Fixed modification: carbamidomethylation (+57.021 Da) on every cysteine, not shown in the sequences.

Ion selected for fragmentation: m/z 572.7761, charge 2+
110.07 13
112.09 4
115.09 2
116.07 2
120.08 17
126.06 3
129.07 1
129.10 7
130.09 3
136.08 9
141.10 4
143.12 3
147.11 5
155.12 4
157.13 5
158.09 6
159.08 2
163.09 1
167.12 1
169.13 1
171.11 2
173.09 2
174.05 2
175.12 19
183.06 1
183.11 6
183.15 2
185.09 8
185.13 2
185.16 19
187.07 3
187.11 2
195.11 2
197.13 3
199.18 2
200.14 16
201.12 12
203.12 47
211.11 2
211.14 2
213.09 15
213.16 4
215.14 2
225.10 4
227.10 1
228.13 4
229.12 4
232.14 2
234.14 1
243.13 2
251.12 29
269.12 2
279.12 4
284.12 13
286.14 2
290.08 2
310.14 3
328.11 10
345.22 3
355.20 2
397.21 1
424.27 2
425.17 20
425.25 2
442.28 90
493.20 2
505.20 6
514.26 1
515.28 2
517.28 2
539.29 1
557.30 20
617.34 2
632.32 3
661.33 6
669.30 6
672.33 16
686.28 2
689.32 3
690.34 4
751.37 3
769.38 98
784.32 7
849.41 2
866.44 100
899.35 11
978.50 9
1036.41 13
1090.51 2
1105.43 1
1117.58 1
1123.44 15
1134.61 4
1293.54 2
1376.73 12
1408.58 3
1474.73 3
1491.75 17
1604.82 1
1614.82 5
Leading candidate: FMPPDDPLGR
Probability: 99%
Modifications: none | Elemental formula: C51H77N13O15S | Theoretical neutral mass: 1143.5383 Da | Precursor mass error: -0.6 ppm | Explained intensity: 57% | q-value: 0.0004 | Measured neutral mass: 1143.538 Da
Explained peaks: 866.44 [y8+], 769.38 [y7+], 442.28 [y4+], 251.12 [a2+], 557.30 [y5+], 425.17 [int(PPDD)], 175.12 [y1+], 120.08 [immonium F], 672.33 [y6+], 213.09 [int(PD)], 328.11 [int(PDD)], 185.09 [int(PD-CO)], 158.09 [y1-NH3+], 279.12 [b2+], 112.09 [immonium R-NH3], 310.14 [int(PPD)], 345.22 [y3+], 143.12 [int(LG-CO)], 751.37 [y7-H2O+], 183.15 [int(PL-CO)], 232.14 [y2+], 195.11 [int(PP)], 171.11 [int(LG)], 424.27 [y4-H2O+], 425.25 [y4-NH3+], 849.41 [y8-NH3+], 211.14 [int(PL)], 539.29 [y5-H2O+], 167.12 [int(PP-CO)]

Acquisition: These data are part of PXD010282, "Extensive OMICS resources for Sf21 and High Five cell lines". The study's record names Spodoptera frugiperda and Trichoplusia ni. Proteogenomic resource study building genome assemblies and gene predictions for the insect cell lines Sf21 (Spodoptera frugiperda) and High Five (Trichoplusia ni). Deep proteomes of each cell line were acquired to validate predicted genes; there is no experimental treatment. enzyme=trypsin. Fragments with a clear isotope pattern were recalculated as singly charged ions.